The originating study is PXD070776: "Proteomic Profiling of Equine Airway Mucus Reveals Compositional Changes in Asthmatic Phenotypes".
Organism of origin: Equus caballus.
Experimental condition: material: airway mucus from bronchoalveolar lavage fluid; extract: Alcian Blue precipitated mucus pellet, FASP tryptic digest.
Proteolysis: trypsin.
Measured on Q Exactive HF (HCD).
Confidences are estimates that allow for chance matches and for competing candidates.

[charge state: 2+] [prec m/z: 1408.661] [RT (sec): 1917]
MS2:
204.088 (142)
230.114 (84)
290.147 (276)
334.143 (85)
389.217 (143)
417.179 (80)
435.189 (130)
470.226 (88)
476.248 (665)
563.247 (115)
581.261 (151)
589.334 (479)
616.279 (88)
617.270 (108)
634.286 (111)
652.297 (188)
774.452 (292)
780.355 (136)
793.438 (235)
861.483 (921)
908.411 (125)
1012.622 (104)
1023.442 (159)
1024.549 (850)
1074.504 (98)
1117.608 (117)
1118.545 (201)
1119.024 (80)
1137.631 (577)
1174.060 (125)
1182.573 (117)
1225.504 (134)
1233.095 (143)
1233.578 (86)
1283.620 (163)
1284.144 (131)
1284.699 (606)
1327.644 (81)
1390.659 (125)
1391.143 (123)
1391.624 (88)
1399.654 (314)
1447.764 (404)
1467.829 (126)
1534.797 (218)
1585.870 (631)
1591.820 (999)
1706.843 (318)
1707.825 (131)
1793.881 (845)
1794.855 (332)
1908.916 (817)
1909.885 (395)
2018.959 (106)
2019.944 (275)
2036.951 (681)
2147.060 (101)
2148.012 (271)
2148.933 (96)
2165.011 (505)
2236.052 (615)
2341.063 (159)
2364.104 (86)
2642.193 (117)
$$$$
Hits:
* YSTTQAQQDSDGSYFLYSK(cam)LSVDR - fairly confident, 90%
PTMs: carbamidomethylation on K19
Formula: C122H182N32O45
Calculated monoisotopic mass: 2815.2937 Da
Bond coverage: 22 of 23
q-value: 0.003
Neutral mass: 2815.307 Da
Order not shown by the fragments: Y1-S2
Peaks accounted for:
m/z 230.114: int TQ
m/z 290.147: y2
m/z 334.143: b3-H2O
m/z 389.217: y3
m/z 435.189: b4-H2O
m/z 476.248: y4
m/z 563.247: b5-H2O
m/z 581.261: b5
m/z 589.334: y5
m/z 634.286: b6-H2O
m/z 652.297: b6
m/z 774.452: y6
m/z 780.355: b7
m/z 861.483: y7
m/z 908.411: b8
m/z 1023.442: b9
m/z 1024.549: y8
m/z 1074.504: y18-NH3 2+
m/z 1118.545: y19 2+
m/z 1137.631: y9
m/z 1174.060: y20-NH3 2+
m/z 1182.573: y20 2+
m/z 1225.504: b11
m/z 1233.095: y21 2+
m/z 1283.620: y22 2+
m/z 1284.699: y10
m/z 1399.654: precursor-H2O 2+
m/z 1447.764: y11
m/z 1534.797: y12
m/z 1591.820: y13
m/z 1706.843: y14
m/z 1793.881: y15
m/z 1908.916: y16
m/z 2018.959: y17-H2O
m/z 2019.944: y17-NH3
m/z 2036.951: y17
m/z 2148.012: y18-NH3
m/z 2165.011: y18
m/z 2236.052: y19
m/z 2341.063: b20
m/z 2364.104: y20
m/z 2642.193: b23